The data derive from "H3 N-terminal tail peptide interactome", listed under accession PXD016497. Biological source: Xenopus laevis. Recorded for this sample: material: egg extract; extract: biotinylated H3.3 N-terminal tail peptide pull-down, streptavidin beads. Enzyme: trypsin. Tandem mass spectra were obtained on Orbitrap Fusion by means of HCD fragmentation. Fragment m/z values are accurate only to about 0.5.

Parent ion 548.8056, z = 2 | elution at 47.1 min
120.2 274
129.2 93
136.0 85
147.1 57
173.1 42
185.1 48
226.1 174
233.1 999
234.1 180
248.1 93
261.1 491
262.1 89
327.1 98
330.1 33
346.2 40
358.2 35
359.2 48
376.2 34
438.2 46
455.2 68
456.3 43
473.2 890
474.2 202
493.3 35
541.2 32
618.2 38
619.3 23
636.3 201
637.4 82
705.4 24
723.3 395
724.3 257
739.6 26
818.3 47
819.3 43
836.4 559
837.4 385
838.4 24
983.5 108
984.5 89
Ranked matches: {"LFLSYPQTK": 0.99}
PTMs: none | Chemical formula: C53H81N11O14 | Neutral mass: 1095.597 Da
Ions assigned:
mz,ion
120.2,F immonium
129.2,y1-18
136.0,Y immonium
147.1,y1
233.1,a2
248.1,y2
261.1,b2
346.2,a3
358.2,y3-18
359.2,y3-17
376.2,y3
455.2,y4-18
473.2,y4
474.2,y4 isotope
618.2,y5-18
636.3,y5
637.4,y5 isotope
705.4,y6-18
723.3,y6
818.3,y7-18
836.4,y7
837.4,y7 isotope
983.5,y8